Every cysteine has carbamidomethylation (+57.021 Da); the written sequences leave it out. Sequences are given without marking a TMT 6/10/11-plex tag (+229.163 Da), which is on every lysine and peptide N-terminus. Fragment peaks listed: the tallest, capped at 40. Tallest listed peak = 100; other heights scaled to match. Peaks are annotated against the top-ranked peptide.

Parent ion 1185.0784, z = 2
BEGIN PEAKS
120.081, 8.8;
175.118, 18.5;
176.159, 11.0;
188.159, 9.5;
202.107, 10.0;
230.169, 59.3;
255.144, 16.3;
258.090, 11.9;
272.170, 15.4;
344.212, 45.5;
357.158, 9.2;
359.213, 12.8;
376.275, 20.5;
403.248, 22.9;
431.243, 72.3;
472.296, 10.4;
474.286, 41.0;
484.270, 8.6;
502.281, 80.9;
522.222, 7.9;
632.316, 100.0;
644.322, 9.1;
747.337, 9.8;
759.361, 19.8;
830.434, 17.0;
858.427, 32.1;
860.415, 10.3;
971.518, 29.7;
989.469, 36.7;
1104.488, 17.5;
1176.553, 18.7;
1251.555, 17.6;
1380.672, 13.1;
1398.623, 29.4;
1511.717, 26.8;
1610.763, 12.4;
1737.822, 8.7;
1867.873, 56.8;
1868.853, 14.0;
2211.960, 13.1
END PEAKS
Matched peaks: [(175.118, "y1 +R"), (272.170, "y2 +P"), (632.316, "y5 +SLC"), (747.337, "y6 +D"), (860.415, "y7 +L"), (989.469, "y8 +E"), (1104.488, "y9 +D"), (1251.555, "y10 +F"), (1398.623, "y11 +F"), (1511.717, "y12 +I"), (1610.763, "y13 +V"), (1867.873, "y15 +PC"), (344.212, "b1 +N"), (431.243, "b2 +S"), (502.281, "b3 +A"), (759.361, "b5 +PC"), (858.427, "b6 +V"), (971.518, "b7 +I"), (1380.672, "b10 +FFD"), (1737.822, "b13 +ELD"), (255.144, "y2-NH3"), (484.270, "b3-H2O"), (403.248, "a2"), (474.286, "a3"), (830.434, "a6"), (1176.553, "prec-NH3 2+"), (258.090, "int(PC)"), (357.158, "int(PCV)"), (120.081, "immonium F"), (230.169, "intact tag")]
Likeliest peptide: NSAPCVIFFDELDSLCPR (firm)
PTMs: only the fixed ones
Chemical formula: C101[13C]4H162N25[15N]O32S2
Monoisotopic mass: 2368.1394 Da
Share of listed intensity explained: 88%
Bonds covered: 14 of 17
Taxon: Nematostella vectensis
Observed mass: 2368.142 Da

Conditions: The biological source of the sample is Nematostella vectensis. The study defines the extracellular matrix proteome (matrisome) of the sea anemone Nematostella vectensis and how it changes across life stages. Decellularized mesoglea from planula larvae (3 dpf), primary polyps (10 dpf) and adults was analysed in biological triplicates by TMT9plex quantitative proteomics with high pH fractionation. Sample conditions: material: decellularized mesoglea (extracellular matrix). The peptides come from proteins digested with trypsin. The data come from Q Exactive.